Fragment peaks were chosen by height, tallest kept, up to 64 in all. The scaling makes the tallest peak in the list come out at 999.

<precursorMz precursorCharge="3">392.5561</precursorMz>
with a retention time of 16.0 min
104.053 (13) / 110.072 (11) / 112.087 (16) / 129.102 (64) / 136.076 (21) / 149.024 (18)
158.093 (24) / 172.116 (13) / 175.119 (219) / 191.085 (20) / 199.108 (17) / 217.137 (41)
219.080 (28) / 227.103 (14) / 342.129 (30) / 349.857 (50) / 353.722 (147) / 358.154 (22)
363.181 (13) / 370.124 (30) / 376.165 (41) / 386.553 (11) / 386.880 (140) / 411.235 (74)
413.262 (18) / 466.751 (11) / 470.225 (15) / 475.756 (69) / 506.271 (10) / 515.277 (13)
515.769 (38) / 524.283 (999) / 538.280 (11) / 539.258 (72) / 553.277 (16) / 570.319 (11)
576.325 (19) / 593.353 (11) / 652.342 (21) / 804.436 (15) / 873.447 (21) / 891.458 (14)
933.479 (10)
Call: KPEDLYVRR 0.99
Formula: C52H86N16O15; Order taken from the database: Y6-R8
Peak labels:
  175.119 y1
  593.353 y4
  353.722 y5(2+)
  411.235 y6(2+)
  475.756 y7(2+)
  524.283 y8(2+)
  349.857 y8(3+)
  470.225 b4
  158.093 y1-17
  413.262 y3-17
  576.325 y4-17
  804.436 y6-17
  933.479 y7-17
  466.751 y7-18(2+)
  515.277 y8-18(2+)
  515.769 y8-17(2+)
  227.103 b4-17(2+)
  386.553 p-18(3+)
  386.880 p-17(3+)
  342.129 internal PED
  112.087 immonium R-17
  136.076 immonium Y

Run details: Source species: Homo sapiens. Sample details: strain: U2OS; material: cells; method: Q Exactive HF; fraction: F3. Digested with trypsin. Tandem mass spectra were obtained by HCD.